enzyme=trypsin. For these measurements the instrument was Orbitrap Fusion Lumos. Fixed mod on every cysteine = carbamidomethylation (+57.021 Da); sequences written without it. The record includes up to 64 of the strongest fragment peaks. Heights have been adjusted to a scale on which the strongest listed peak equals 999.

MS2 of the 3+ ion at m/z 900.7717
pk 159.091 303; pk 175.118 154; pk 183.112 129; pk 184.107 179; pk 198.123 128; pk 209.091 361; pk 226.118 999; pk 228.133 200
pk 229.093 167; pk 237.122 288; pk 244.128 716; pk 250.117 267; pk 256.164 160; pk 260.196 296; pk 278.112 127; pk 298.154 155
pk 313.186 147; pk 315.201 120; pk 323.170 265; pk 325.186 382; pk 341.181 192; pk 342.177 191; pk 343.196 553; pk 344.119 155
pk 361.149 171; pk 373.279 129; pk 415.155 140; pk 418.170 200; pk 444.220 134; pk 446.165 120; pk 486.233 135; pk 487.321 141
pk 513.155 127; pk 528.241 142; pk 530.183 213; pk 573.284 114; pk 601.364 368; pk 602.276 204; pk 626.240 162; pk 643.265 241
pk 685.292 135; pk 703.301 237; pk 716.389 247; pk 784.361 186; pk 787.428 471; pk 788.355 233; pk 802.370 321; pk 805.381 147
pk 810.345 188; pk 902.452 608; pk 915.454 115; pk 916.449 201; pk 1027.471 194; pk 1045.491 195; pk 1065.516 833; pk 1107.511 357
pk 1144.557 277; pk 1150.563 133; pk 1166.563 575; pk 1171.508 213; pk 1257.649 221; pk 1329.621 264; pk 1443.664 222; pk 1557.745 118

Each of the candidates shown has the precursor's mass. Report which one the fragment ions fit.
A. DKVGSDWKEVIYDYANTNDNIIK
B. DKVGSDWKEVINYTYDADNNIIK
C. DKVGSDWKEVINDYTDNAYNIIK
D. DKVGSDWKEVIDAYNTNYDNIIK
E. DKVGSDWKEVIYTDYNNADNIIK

The answer is B.

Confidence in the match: firm, 99%
Ion assignments: 159.091 = immonium W, 226.118 = b(2)-H2O, 228.133 = int IN, 229.093 = int NN, 244.128 = b(2), 250.117 = int NY-CO, 260.196 = y(2), 278.112 = int NY, 315.201 = a(3), 325.186 = b(3)-H2O, 342.177 = int NNI, 343.196 = b(3), 344.119 = int DNN, 373.279 = y(3), 415.155 = int ADNN, 444.220 = int WKE, 446.165 = int GSDW, 487.321 = y(4), 601.364 = y(5), 602.276 = b(6), 716.389 = y(6), 787.428 = y(7), 788.355 = b(7), 902.452 = y(8), 916.449 = b(8), 1027.471 = b(9)-H2O, 1045.491 = b(9), 1065.516 = y(9), 1144.557 = b(10), 1166.563 = y(10), 1257.649 = b(11), 1329.621 = y(11), 1443.664 = y(12)